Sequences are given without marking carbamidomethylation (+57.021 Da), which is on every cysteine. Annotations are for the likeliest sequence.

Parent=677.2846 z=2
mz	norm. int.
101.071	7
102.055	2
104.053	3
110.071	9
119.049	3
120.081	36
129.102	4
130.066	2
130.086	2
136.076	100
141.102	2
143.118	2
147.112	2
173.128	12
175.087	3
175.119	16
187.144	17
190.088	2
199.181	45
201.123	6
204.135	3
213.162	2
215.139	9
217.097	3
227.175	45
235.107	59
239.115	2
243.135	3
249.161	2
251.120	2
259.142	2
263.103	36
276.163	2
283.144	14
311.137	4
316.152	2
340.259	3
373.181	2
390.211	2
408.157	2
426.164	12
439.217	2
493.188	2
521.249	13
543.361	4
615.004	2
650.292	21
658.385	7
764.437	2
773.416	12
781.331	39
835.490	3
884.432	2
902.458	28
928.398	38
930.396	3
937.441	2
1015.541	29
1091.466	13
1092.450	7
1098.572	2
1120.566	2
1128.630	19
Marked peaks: 175.119: y1+ +R, 276.163: y2+ +T, 390.211: y3+ +N, 521.249: y4+ +M, 650.292: y5+ +E, 781.331: y6+ +M, 928.398: y7+ +F, 1091.466: y8+ +Y, 263.103: b2+ +DF, 426.164: b3+ +Y, 259.142: y2-NH3+, 373.181: y3-NH3+, 408.157: b3-H2O+, 235.107: a2+, 283.144: internal FY-CO, 311.137: internal FY, 102.055: E immonium, 104.053: M immonium, 120.081: F immonium, 136.076: Y immonium
Suggested sequence: DFYFMEMNTR
Confidence in the match: 99%
Runners-up: n/a
Modified residues: none | Formula: C60H84N14O18S2 | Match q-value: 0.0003 | Measured neutral mass: 1352.555 Da | Residues the ladder does not order: D1-F2

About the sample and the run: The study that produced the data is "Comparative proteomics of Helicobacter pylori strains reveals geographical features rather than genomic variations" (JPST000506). The sample: organism: Helicobacter pylori. Enzyme used for proteolysis: trypsin.